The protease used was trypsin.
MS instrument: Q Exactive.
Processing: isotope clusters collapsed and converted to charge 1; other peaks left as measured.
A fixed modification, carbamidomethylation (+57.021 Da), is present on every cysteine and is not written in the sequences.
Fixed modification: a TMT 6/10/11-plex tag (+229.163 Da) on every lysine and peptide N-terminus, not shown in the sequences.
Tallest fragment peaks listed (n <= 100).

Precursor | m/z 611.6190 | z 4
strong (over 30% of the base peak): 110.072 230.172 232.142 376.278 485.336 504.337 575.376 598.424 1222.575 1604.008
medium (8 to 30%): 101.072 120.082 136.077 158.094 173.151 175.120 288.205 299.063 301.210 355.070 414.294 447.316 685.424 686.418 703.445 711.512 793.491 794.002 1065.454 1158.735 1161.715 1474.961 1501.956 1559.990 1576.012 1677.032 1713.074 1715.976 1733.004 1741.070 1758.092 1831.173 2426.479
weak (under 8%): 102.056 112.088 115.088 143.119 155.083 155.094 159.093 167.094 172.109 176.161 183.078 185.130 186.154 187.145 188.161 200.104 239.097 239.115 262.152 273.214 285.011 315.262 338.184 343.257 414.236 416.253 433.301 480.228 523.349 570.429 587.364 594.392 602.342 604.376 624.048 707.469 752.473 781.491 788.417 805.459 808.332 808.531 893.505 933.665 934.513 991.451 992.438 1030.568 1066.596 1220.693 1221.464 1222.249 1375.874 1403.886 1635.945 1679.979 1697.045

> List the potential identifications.
1) AIALLPGGERPVVTHQAGAK: 99%

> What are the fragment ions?
376.278 [y1], 447.316 [y2], 504.337 [y3], 575.376 [y4], 301.210 [b1], 414.294 [b2], 485.336 [b3], 604.376 [b10(2+)], 793.491 [b14-18(2+)], 273.214 [a1], 200.104 [internal-AGA], 338.184 [internal-VTH], 101.072 [Q immonium], 102.056 [E immonium], 110.072 [H immonium], 112.088 [R-17 immonium], 230.172 [whole tag]

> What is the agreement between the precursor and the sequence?
The calculated m/z comes out at 611.6192, for an error of -0.3 ppm.